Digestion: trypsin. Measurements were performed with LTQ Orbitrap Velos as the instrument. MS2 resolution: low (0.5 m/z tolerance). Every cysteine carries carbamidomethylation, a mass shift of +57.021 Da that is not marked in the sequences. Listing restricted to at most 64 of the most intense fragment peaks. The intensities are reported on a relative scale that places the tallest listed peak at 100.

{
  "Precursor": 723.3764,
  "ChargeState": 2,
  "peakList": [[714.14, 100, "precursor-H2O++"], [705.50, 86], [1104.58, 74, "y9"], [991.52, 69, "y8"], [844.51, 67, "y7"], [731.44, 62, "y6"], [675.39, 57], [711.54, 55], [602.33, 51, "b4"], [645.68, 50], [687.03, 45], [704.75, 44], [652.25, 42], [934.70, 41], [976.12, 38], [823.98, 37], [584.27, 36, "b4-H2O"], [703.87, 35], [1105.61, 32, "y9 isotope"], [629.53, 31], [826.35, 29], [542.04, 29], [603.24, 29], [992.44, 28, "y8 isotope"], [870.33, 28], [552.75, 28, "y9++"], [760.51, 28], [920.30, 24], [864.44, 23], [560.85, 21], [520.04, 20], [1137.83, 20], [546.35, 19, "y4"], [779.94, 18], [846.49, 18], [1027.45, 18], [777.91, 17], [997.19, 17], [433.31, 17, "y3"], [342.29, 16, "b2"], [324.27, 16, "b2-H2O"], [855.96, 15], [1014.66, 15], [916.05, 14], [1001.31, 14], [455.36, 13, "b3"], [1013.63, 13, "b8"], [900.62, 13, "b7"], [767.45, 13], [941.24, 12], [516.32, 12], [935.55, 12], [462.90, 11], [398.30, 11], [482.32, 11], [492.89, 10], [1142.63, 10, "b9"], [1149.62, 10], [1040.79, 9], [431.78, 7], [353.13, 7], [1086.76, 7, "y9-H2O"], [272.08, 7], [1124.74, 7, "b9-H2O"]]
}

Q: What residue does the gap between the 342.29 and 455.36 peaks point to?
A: Between the peaks lies a gap of 113.07, matching leucine or isoleucine (L/I), for which the residue mass is 113.08.

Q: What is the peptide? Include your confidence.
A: [Acetyl]-LWLM[Oxidation]LGQLEER
Probability correct: 85%

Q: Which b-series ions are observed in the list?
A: b2, b3, b4, b7, b8 and b9.